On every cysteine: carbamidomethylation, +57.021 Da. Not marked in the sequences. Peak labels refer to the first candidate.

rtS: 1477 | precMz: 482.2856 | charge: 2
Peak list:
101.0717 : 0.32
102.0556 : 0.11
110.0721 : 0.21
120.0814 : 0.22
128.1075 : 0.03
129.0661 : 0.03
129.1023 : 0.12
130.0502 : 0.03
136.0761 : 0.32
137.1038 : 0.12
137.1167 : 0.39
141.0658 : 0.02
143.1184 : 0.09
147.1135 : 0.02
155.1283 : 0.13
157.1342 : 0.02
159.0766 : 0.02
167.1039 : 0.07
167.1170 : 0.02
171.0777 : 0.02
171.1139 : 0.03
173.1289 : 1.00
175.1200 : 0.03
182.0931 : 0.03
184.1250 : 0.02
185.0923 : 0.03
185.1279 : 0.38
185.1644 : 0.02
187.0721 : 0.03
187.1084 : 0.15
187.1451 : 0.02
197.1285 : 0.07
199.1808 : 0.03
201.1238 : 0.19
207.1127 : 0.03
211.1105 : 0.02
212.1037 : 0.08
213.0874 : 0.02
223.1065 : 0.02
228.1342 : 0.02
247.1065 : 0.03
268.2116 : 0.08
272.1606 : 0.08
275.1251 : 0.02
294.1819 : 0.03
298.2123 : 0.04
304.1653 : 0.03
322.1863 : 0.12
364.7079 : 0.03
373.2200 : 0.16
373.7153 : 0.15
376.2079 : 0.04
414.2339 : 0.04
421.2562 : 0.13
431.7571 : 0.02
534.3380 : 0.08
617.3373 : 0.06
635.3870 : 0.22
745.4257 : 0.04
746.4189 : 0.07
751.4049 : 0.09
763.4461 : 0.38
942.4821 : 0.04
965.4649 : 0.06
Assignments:
173.1289  a2
763.4461  y6
185.1279  y1
101.0717  imm Q
635.3870  y5
110.0721  imm H
201.1238  b2
373.2200  y6-H2O++
373.7153  y6-NH3++
421.2562  y3
322.1863  y2
534.3380  y4
746.4189  y6-NH3
167.1170  y1-H2O
431.7571  y7++
228.1342  internal VQ
Putative peptide: TVQTIVHR[Label:13C(6)15N(4)]
Est. probability: 0.99
Modified residues: a heavy SILAC label on R8
Formula: C35[13C]6H72N10[15N]4O12
Mass error: +3.1 ppm
Intensity explained: 53%
Bond coverage: 7 of 7
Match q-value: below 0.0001
Precursor neutral mass: 962.557 Da

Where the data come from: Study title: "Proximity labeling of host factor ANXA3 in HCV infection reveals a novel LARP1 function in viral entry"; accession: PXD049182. Sample details: organism: Homo sapiens; hepatitis C virus; strain: Huh7.5; material: cell lysate streptavidin pull-down; extract: biotinylated proteins, streptavidin enrichment, in-gel trypsin digest. The peptides come from proteins digested with trypsin. Instrument: Q Exactive (fragmentation by HCD).